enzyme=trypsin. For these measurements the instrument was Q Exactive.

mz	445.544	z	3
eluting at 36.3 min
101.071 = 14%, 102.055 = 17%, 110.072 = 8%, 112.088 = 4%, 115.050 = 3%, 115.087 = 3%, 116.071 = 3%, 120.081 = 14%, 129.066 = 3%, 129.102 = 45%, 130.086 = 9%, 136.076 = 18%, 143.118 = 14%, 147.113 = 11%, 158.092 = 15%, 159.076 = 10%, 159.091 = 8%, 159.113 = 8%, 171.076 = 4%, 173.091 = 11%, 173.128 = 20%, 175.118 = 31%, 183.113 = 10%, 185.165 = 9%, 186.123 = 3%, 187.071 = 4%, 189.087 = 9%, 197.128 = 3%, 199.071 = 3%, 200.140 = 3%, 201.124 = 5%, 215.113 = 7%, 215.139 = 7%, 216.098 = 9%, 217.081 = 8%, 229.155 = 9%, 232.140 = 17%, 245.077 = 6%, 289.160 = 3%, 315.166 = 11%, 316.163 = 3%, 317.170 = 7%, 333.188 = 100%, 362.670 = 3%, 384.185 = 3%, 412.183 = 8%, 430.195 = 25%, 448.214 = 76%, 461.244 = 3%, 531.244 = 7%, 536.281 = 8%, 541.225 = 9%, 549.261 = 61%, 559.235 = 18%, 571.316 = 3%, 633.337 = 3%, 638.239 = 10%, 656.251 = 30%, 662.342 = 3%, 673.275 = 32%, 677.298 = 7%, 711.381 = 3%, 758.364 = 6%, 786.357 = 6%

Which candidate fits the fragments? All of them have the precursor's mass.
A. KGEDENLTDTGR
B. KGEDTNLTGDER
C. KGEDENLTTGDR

A
Matched fragment ions of the b and y series: 12 for A, 6 for B and 10 for C.

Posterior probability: 99%
Peak identities: 333.188 -> y3, 448.214 -> y4, 549.261 -> y5, 673.275 -> b6, 175.118 -> y1, 656.251 -> b6-NH3, 430.195 -> b4, 559.235 -> b5, 232.140 -> y2, 102.055 -> imm(E), 158.092 -> y1-NH3, 315.166 -> b3, 159.076 -> internal TG, 541.225 -> b5-H2O, 189.087 -> internal TD-CO, 216.098 -> y4-NH3²⁺, 217.081 -> internal TD, 412.183 -> b4-H2O, 215.113 -> y2-NH3, 215.139 -> internal LT, 245.077 -> internal ED, 758.364 -> a7, 786.357 -> b7, 187.071 -> internal GE, 112.088 -> imm(R-NH3), 197.128 -> internal LT-H2O, 316.163 -> y3-NH3, 662.342 -> y6, 186.123 -> b2, 199.071 -> internal TD-H2O